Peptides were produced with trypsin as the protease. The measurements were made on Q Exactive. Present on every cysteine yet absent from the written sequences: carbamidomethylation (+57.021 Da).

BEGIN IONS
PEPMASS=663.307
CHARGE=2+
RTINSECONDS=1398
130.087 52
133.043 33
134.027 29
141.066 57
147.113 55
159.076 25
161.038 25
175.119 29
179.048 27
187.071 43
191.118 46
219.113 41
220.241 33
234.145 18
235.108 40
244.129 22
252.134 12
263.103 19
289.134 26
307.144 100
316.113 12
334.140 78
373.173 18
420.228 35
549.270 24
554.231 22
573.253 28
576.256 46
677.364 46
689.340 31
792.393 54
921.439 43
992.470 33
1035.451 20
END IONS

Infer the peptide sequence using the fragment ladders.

Neutral mass 1324.599 Da (precursor m/z 663.307, 2+).

y-ion series, C-terminus onward, starting at 19.018 (water plus a proton):
y1 147.113: +128.095 = K
y2 307.144: +160.031 = C(+57.02)
y3 420.228: +113.084 = L/I
y4 549.270: +129.042 = E
y5 677.364: +128.094 = K
y6 792.393: +115.029 = D
y7 921.439: +129.046 = E
y8 992.470: +71.031 = A
Remaining mass between the last y ion and MH+: 333.14 = tentatively F + W, order unknown

b series | from N-terminus | start H+ (1.007):
b ion 187.071: +186.064 = tentatively W, or A + D, or E + G, order unknown
b ion 334.140: +147.069 = F

That gives <186.064>FAEDKELCK; these steps do not settle the rest. Leu and Ile weigh the same, so both are written L.

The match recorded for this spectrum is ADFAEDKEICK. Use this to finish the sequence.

The gap of 186.064 is AD, calculated 186.064.
Its calculated mass is 1324.597 Da, and the precursor gives 1324.599.

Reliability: firm, 99%
Ion assignments:
130.087: y1-NH3
133.043: immonium C(cam)
147.113: y1
159.076: a2
187.071: b2
191.118: int. FA-CO
219.113: int. FA
235.108: int. DF-CO
244.129: int. DK
263.103: int. DF
289.134: y2-H2O
307.144: y2
316.113: int. AED
334.140: b3
373.173: int. EDK
420.228: y3
549.270: y4
677.364: y5
792.393: y6
921.439: y7
992.470: y8